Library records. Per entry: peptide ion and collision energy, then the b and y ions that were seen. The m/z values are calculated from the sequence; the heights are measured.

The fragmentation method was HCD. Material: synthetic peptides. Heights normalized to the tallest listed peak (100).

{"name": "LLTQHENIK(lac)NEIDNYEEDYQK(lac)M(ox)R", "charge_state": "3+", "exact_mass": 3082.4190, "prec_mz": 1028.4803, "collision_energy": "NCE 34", "Mz": [175.119,696.859,813.392,836.426,928.419,949.510,1057.462,1149.626,1392.712], "height": [45.6,100.0,13.5,9.2,10.7,21.1,10.4,13.4,55.8], "ann": ["y1+","b11++","y5+","b7+","y6+","b8+","y7+","b9+","b11+"]}

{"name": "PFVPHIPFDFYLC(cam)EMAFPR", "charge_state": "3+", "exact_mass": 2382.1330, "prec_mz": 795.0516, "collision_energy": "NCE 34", "Mz": [175.119,245.128,272.172,289.658,344.197,346.200,394.726,419.240,441.250,455.699,468.261,490.277,525.774,578.309,599.308,621.318,680.840,691.393,737.382,750.360,910.391,935.514,1023.475,1050.541,1186.538,1197.609,1333.607,1360.672,1448.634,1473.757,1595.702,1692.755,1805.839], "height": [12.3,33.6,28.1,5.7,13.1,1.5,1.1,20.2,3.7,2.8,1.0,26.8,20.8,19.0,4.8,42.0,2.2,45.5,1.2,43.8,100.0,1.4,55.4,16.0,19.6,25.8,6.7,13.7,6.2,4.2,2.2,11.8,1.1], "ann": ["y1+","b2+","y2+","b5++","b3+","b6++","b7++","y3+","b4+","y7++","b8++","y4+","b9++","b5+","b10++","y5+","b11++","b6+","b12++","y6+","y7+","b8+","y8+","b9+","y9+","b10+","y10+","b11+","y11+","b12+","y12+","y13+","y14+"]}

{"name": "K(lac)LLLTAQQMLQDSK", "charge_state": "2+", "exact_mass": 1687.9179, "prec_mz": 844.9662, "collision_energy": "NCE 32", "Mz": [147.113,234.145,314.207,349.172,420.763,427.292,477.230,540.376,590.314,641.423,688.366,712.460,721.355,840.519,849.413,968.578,977.472,1048.509,1099.618,1149.557,1262.641,1375.725,1488.809], "height": [7.8,18.0,76.6,16.7,2.3,100.0,18.5,8.2,16.0,2.6,0.9,1.5,17.1,4.4,16.7,1.8,10.9,36.1,2.1,55.4,31.4,30.3,3.7], "ann": ["y1+","y2+","b2+","y3+","b7++","b3+","y4+","b4+","y5+","b5+","y12++","b6+","y6+","b7+","y7+","b8+","y8+","y9+","b9+","y10+","y11+","y12+","y13+"]}

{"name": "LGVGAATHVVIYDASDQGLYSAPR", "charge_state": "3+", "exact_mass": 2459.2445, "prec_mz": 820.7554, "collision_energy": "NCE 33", "Mz": [171.113,175.119,270.181,272.172,297.156,327.203,354.195,398.240,403.730,430.241,446.238,453.264,469.277,509.806,570.325,591.338,593.304,648.851,684.370,706.388,707.383,727.886,763.410,778.373,785.399,806.452,877.939,891.468,905.520,1006.495,1018.604,1093.527,1164.564,1174.088,1181.668,1279.591,1296.695,1367.732,1442.655,1454.764,1555.739,1569.791,1654.807,1753.875,1754.871], "height": [9.9,15.2,5.2,39.2,0.7,2.0,1.3,3.1,6.9,57.5,1.5,6.0,2.3,3.0,1.1,0.8,90.0,7.7,2.4,27.0,25.1,0.9,100.0,2.1,3.1,39.8,10.2,49.0,77.7,39.1,51.8,47.8,23.5,2.8,15.5,26.4,18.1,10.7,15.5,3.3,6.9,6.3,4.1,1.1,3.6], "ann": ["b2+","y1+","b3+","y2+","y5++","b4+","b8++","b5+","b9++","y4+","y8++","b10++","b6+","b11++","b7+","b12++","y5+","b13++","b14++","y6+","b8+","b15++","y7+","y14++","b16++","b9+","b18++","y8+","b10+","y9+","b11+","y10+","y11+","y23++","b12+","y12+","b13+","b14+","y13+","b15+","y14+","b16+","y15+","y16+","b18+"]}